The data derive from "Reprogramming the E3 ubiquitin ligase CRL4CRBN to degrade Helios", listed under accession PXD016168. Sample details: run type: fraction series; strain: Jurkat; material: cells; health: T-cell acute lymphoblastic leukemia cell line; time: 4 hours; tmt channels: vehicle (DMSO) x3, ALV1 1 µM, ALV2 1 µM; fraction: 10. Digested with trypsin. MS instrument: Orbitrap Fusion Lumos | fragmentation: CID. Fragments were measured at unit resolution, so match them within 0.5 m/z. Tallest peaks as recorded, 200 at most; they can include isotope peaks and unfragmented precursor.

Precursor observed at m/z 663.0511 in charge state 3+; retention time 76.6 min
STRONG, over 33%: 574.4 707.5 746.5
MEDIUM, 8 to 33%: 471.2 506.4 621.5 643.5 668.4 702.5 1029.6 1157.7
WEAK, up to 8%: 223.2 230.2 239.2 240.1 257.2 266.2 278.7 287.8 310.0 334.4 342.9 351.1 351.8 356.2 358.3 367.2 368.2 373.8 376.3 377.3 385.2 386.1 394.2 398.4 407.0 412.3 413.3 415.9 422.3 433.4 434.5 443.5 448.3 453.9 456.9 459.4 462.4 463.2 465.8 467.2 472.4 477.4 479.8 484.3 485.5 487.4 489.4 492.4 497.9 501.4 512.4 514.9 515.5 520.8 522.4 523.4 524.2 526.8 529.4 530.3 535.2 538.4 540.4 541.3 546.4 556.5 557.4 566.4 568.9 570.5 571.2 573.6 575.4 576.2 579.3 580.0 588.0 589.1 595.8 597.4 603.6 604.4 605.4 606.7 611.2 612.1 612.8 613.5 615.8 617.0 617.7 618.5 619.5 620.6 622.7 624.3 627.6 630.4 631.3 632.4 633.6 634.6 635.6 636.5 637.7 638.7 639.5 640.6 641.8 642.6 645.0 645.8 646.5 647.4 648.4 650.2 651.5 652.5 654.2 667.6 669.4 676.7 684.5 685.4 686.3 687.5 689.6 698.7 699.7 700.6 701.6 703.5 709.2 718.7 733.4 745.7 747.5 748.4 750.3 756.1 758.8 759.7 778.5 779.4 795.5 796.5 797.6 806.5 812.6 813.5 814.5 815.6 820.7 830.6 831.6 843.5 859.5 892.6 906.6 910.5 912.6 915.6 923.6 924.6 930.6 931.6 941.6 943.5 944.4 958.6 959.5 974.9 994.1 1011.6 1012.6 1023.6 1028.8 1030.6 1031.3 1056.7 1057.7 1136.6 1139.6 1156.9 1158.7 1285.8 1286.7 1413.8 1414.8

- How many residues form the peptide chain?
  13 residues long.

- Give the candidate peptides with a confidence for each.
  1. (tmt)-QIFQPSVQQQPTK(tmt), probability 99%

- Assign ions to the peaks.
  574.4 is y3, 707.5 is b10(2+), 746.5 is b4, 1029.6 is b7, 643.5 is b9(2+), 702.5 is y4, 621.5 is y9(2+), 1157.7 is b8, 506.4 is b7-H2O(2+), 287.8 is y3(2+), 830.6 is y5, 575.4 is y3 iso1, 618.5 is b3, 479.8 is y6(2+), 556.5 is y3-H2O, 930.6 is b6, 415.9 is y5(2+), 747.5 is b4 iso1, 1413.8 is b10, 1030.6 is b7 iso1, 477.4 is y2, 376.3 is y1, 958.6 is y6, 1285.8 is b9, 579.3 is b8(2+), 456.9 is b6-H2O(2+), 557.4 is y3-H2O iso1, 1158.7 is b8 iso1, 1414.8 is b10 iso1, 703.5 is y4 iso1, 831.6 is y5 iso1, 619.5 is b3 iso1, 931.6 is b6 iso1, 1286.7 is b9 iso1, 959.5 is y6 iso1, 377.3 is y1 iso1

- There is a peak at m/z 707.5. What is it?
  The peak at m/z 707.5 is assigned to b10(2+), which represents the first 10 residues (QIFQPSVQQQ), charge 2+.

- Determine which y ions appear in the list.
  y1, y2, y3, y4, y5, y6 and y9.

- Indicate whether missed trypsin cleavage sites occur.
  Missed sites: 0.